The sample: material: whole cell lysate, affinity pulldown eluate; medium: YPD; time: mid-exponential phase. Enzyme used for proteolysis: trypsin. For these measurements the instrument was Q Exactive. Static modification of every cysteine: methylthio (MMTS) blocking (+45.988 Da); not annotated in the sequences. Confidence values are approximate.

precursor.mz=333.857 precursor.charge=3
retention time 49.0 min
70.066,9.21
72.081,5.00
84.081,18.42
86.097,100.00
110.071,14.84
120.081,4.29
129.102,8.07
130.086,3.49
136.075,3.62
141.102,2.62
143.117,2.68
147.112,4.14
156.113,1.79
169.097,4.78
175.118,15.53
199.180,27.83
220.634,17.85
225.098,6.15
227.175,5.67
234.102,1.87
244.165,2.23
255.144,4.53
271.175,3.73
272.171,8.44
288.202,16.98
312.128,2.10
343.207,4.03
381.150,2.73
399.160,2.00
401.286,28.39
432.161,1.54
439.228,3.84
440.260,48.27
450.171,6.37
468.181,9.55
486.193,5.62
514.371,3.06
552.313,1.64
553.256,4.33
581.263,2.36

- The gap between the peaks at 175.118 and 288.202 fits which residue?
  Between the peaks lies a gap of 113.084, matching leucine or isoleucine (L/I), for which the residue mass is 113.084.

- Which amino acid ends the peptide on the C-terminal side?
  Arginine, i.e. R.

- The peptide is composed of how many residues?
  Number of residues: 9.

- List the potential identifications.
  HSSSSIILR
Match confidence: high

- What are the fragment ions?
  imm. L/I 86.097, imm. H 110.071, y1 175.118, II-CO internal 199.180, b2 225.098, II internal 227.175, y2-NH3 271.175, y2 288.202, b3 312.128, b4-H2O 381.150, b4 399.160, y3 401.286, b5-H2O 468.181, b5 486.193, y4 514.371, b6-H2O 581.263

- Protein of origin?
  T-complex protein 1 subunit alpha (TCP1, P12612), residues 380 to 388.